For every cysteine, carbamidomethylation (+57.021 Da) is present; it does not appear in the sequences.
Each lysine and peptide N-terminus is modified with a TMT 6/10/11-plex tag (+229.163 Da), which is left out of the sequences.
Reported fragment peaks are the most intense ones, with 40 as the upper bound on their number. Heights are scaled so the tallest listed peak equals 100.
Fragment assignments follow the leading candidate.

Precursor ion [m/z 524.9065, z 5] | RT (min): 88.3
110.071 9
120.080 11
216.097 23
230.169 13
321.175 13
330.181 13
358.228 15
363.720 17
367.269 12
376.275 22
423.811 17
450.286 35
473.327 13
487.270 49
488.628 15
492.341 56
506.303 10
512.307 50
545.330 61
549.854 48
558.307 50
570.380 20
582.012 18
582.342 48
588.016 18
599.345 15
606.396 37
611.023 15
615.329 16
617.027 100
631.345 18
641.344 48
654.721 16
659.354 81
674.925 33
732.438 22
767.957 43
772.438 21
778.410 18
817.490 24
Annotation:
- 110.071: imm H
- 216.097: SQ internal
- 230.169: cleaved tag
- 358.228: b1
- 367.269: y2²⁺
- 376.275: y1
- 423.811: y3²⁺
- 450.286: y7³⁺
- 487.270: b2
- 488.628: y8³⁺
- 492.341: y4²⁺
- 512.307: y9³⁺
- 545.330: y10³⁺
- 549.854: y5²⁺
- 558.307: b3
- 588.016: y11³⁺
- 606.396: y6²⁺
- 617.027: y12³⁺
- 641.344: b4-H2O
- 654.721: y13³⁺
- 659.354: b4
- 674.925: y7²⁺
- 732.438: y8²⁺
- 767.957: y9²⁺
- 772.438: b5
- 817.490: y10²⁺
Best match: QEATLSQVADHLDHIKK
Confidence: almost certain, 99%
Monoisotopic mass: 2619.4953 Da
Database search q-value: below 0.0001
Measured neutral mass: 2619.496 Da
Order not fixed by the main ion series: none

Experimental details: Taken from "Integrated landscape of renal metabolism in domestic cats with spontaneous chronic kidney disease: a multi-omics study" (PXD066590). The specimen is from Felis catus. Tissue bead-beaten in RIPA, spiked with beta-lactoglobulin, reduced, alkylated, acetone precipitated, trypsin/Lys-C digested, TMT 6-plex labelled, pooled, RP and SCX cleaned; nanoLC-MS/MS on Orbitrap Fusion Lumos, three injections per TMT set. The sample: material: kidney cortex. The peptides result from digestion with trypsin. The experiment used Orbitrap Fusion Lumos as its mass spectrometer.